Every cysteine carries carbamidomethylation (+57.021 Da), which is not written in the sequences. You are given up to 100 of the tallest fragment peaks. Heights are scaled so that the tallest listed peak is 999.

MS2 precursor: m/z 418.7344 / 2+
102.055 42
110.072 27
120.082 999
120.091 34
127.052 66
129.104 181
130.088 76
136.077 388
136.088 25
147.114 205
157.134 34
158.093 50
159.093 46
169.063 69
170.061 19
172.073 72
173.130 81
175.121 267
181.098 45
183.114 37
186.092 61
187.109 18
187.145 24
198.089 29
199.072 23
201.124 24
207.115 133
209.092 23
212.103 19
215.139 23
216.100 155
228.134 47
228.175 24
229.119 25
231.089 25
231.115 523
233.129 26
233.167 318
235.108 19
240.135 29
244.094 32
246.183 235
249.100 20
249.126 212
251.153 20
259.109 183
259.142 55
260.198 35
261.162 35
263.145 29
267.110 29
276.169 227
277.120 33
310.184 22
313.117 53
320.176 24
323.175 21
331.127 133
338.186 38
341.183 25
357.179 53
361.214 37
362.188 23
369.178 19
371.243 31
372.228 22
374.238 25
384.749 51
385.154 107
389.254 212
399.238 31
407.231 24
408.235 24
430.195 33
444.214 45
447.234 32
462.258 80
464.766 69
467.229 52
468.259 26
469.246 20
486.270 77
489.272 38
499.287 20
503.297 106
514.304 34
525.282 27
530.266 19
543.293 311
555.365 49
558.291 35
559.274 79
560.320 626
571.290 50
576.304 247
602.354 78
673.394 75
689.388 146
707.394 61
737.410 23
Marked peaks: 147.11 (y1); 246.18 (y2); 361.21 (y3); 462.26 (y4); 576.30 (y5); 689.39 (y6); 261.16 (b2); 129.10 (y1-H2O); 130.09 (y1-NH3); 228.18 (y2-H2O); 558.29 (y5-H2O); 559.27 (y5-NH3); 233.17 (a2); 313.12 (int. NTD-H2O); 331.13 (int. NTD); 430.20 (int. NTDV); 444.21 (int. LNTD); 120.08 (immonium F)
Proposed peptide: FLNTDVK, probability 99%
Chemical formula: C38H61N9O12 | Monoisotopic mass: 835.4440 Da | Mass error: +12.3 ppm | Intensity explained: 33% | Bond coverage: 6 of 6 | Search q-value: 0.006 | Precursor neutral mass: 835.454 Da | Residues the ladder does not order: none

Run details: Protease: trypsin. The measurements used Orbitrap Fusion Lumos as the mass spectrometer and HCD for fragmentation.